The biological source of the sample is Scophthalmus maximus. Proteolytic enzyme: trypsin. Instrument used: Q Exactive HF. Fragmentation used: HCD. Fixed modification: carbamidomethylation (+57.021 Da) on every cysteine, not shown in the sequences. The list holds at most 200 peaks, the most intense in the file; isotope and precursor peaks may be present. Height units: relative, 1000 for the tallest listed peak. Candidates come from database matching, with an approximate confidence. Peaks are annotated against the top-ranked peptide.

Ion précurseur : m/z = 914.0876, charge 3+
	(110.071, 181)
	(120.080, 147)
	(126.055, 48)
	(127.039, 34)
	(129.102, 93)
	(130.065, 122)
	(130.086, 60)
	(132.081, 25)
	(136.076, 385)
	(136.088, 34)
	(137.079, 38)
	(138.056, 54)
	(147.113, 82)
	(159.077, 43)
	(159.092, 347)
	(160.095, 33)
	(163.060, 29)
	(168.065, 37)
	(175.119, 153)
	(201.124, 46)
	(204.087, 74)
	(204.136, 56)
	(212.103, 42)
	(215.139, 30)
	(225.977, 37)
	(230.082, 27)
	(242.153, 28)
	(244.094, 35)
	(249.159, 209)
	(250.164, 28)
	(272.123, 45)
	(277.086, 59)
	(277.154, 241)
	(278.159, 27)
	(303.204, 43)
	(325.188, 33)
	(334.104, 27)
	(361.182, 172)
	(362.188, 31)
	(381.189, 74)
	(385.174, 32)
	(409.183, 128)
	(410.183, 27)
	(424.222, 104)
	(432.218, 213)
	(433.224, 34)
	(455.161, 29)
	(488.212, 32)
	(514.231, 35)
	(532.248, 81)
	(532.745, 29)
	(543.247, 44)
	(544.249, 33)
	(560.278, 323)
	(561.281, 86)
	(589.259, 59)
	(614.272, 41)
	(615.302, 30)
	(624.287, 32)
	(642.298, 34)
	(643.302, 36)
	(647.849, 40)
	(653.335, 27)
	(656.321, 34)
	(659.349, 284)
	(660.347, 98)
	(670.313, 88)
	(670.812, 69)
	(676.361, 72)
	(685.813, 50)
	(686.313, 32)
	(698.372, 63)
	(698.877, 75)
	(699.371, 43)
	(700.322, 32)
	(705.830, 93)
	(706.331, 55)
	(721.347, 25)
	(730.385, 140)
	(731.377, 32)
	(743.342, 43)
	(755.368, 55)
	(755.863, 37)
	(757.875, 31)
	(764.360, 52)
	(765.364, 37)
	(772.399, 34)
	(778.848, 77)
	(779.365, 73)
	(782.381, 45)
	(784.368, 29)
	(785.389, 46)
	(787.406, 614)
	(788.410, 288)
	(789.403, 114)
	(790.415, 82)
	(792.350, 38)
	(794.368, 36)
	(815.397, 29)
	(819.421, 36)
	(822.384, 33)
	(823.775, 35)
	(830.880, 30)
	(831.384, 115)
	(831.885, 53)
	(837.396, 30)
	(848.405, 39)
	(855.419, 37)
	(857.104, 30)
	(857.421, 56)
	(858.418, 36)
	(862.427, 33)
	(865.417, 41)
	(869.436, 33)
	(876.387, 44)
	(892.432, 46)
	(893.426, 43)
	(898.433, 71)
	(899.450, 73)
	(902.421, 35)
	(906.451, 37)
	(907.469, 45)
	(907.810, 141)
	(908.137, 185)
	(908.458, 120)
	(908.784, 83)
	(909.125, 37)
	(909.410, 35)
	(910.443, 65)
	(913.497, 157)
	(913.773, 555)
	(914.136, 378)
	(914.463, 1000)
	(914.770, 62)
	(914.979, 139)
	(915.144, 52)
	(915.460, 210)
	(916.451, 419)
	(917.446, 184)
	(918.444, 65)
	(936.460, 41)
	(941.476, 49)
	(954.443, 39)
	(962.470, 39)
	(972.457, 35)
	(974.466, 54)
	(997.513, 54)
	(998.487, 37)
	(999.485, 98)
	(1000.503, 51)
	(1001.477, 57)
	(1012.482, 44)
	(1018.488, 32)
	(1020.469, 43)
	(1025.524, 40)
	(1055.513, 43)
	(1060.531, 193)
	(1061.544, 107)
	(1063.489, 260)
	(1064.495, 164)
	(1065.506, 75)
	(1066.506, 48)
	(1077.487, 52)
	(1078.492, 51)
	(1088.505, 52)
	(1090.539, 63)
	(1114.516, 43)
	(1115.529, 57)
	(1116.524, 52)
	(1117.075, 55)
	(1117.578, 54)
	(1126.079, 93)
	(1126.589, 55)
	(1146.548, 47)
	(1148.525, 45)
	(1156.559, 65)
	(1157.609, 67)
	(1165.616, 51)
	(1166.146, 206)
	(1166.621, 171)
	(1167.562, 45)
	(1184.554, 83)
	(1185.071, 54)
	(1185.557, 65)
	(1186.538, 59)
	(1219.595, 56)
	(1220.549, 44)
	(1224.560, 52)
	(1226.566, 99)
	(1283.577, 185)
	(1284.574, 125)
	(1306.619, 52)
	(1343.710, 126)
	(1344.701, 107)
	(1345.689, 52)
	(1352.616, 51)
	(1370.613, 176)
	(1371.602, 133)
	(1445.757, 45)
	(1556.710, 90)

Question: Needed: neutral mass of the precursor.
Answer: Multiplying (m/z − 1.00728) by 3 gives a neutral mass of 2739.241 Da.

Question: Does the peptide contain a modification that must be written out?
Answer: Yes, specifically oxidation on M16.

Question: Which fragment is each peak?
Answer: {"120.080": "immonium F", "136.076": "immonium Y", "137.079": "immonium Y+i", "159.077": "int. GT", "159.092": "immonium W", "160.095": "immonium W+i", "175.119": "y1", "249.159": "a2", "250.164": "a2+i", "277.086": "int. M[Oxidation]E", "277.154": "b2", "278.159": "b2+i", "361.182": "y3", "362.188": "y3+i", "424.222": "b3", "432.218": "y4", "433.224": "y4+i", "455.161": "int. SGYM[Oxidation]", "488.212": "int. ATEW", "532.248": "y10(2+)", "543.247": "y5-NH3", "544.249": "y5-NH3+i", "560.278": "y5", "561.281": "y5+i", "642.298": "y12(2+)", "653.335": "b6", "659.349": "y6", "660.347": "y6+i", "685.813": "y13(2+)", "686.313": "y13(2+)+i", "730.385": "y7", "764.360": "b7-H2O", "765.364": "b7-H2O+i", "778.848": "y14(2+)", "782.381": "b7", "787.406": "y8", "788.410": "y8+i", "865.417": "b8-H2O", "876.387": "y24(3+)", "898.433": "y9-H2O", "916.451": "y9", "917.446": "y9+i", "918.444": "y9+2i", "936.460": "b9-H2O", "954.443": "b9", "999.485": "y10-CH4SO", "1055.513": "b10", "1063.489": "y10", "1064.495": "y10+i", "1065.506": "y10+2i", "1066.506": "y10+3i", "1156.559": "a11", "1184.554": "b11", "1185.557": "b11+i", "1226.566": "y11", "1283.577": "y12", "1284.574": "y12+i", "1352.616": "b12-H2O", "1370.613": "b12", "1556.710": "y14"}

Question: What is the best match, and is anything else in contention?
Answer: LYFAGTETATEWSGYM[Oxidation]EGAVQAGER
How sure: 0.90
Could also be: none